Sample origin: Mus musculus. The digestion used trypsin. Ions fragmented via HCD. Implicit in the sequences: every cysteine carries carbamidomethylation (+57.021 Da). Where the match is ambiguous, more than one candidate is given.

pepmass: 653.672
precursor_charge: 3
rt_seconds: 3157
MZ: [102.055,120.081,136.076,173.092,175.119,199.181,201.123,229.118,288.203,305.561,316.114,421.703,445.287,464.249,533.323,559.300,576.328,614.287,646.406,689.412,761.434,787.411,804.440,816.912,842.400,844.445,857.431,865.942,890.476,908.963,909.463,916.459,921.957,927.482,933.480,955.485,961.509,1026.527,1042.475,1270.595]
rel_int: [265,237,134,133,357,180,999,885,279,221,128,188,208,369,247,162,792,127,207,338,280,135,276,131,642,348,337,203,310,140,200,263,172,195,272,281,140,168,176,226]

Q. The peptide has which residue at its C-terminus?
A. That is arginine (R).

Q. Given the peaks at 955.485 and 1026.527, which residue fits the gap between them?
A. The gap comes to 71.042. The residue that fits is alanine (A), residue mass 71.037.

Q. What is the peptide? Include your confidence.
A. VEVERDNLAEDIMR(cit)LR
P(correct): 0.90
Not ruled out: -

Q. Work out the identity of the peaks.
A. 102.06 immonium E; 175.12 y1; 201.12 a2; 229.12 b2; 288.20 y2; 316.11 int(AED); 421.70 b7²⁺; 445.29 y3; 559.30 y9²⁺; 576.33 y4; 689.41 y5; 787.41 y6-NH3; 804.44 y6; 842.40 b7; 857.43 y14-NH3²⁺; 865.94 y14²⁺; 916.46 y7-NH3; 921.96 y15-NH3²⁺; 927.48 a8; 933.48 y7; 955.49 b8; 1026.53 b9; 1270.60 b11

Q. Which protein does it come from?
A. Vimentin (Vim, P20152), residues 171 to 186.

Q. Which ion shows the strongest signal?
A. That's a2 at m/z 201.123, in other words the first 2 residues (VE), charge 1+, minus CO.